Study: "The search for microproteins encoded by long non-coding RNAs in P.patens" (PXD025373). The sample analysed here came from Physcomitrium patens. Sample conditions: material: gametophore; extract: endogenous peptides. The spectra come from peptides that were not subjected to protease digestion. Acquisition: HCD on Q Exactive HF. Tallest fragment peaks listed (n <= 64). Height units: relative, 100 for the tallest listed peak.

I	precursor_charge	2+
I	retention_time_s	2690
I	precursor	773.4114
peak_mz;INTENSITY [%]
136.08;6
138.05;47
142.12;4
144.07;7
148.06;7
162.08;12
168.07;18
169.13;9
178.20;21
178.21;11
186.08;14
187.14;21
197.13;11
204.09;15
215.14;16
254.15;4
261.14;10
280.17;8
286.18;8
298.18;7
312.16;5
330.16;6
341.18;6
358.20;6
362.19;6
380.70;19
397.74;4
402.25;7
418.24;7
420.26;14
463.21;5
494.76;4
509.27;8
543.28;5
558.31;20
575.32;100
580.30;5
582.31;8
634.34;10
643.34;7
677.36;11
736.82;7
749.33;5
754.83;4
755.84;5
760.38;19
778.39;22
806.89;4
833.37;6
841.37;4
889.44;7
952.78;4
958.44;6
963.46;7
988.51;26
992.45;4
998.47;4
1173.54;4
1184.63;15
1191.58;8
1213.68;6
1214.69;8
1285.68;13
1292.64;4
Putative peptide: PDKPAPAPDVPVTLE, probability 99%
Explained intensity: 25%
Cleavages seen: 9 of 14
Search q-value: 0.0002
Source protein: Uncharacterized protein (LOC112289591, A9T2J9)
Location: 374-388
Protein's organism: Physcomitrium patens
Order taken from the database: P1-K3, P4-A5, P6-A7, P8-D9
Marked peaks: 148.06 [y1]; 261.14 [y2]; 362.19 [y3]; 558.31 [y5]; 341.18 [b3]; 509.27 [b5]; 677.36 [b7]; 889.44 [b9]; 988.51 [b10]; 494.76 [b10^2]; 543.28 [b11^2]; 1184.63 [b12]; 1285.68 [b13]; 643.34 [b13^2]; 634.34 [b13-H2O^2]; 280.17 [int. PVT-H2O]; 298.18 [int. PVT]; 312.16 [int. PDV]